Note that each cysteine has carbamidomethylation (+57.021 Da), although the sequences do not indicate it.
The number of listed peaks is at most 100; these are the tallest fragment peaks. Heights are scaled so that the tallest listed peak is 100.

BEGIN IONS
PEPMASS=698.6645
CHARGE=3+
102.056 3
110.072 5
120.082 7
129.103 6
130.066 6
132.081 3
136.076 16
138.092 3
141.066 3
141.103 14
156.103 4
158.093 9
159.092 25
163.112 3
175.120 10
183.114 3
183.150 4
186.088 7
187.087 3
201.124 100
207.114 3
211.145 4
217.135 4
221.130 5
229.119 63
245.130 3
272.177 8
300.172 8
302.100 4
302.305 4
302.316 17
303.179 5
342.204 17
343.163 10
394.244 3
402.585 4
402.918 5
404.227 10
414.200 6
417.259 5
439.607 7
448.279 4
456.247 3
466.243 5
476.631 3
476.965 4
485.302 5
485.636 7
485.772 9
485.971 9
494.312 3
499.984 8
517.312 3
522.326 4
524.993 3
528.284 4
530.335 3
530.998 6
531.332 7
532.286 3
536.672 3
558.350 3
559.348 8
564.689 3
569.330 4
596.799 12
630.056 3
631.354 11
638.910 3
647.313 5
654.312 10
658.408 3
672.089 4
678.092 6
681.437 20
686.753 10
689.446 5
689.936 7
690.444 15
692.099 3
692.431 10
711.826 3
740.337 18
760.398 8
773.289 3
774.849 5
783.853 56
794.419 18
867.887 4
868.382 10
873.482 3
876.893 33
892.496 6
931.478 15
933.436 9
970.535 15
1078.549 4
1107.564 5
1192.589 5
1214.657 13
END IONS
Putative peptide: DILWSGDDGGFHYNITQR - 99%
Formula: C93H132N26O30 | Precursor mass error: +5.4 ppm | Matched intensity: 57% | Cleavages seen: 15 of 17 | Protein match: NACHT domain-containing protein (LOC100301263, G3N2C1) | Protein positions: 37-54 | Species: Bos taurus | Neutral mass: 2092.972 Da
Explained peaks:
ion	m/z
y1	175.120
y2	303.179
y3	404.227
y4	517.312
y5	631.354
y6	794.419
y7	931.478
y7++	466.243
y8	1078.549
y10	1192.589
y10++	596.799
y11++	654.312
y12++	711.826
y13++	740.337
y14++	783.853
y15++	876.893
y16++	933.436
b2	229.119
b3	342.204
b4	528.284
y1-NH3	158.093
y14-H2O++	774.849
y15-H2O++	867.887
y15-NH3++	868.382
a2	201.124
int LW-CO	272.177
int LW	300.172
immonium H	110.072
immonium F	120.082
immonium Y	136.076
immonium W	159.092

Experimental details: Sample organism: Bos taurus. Recorded for this sample: material: in vitro matured oocytes (pool of 200). The protease here was trypsin. Source instrument: Q Exactive.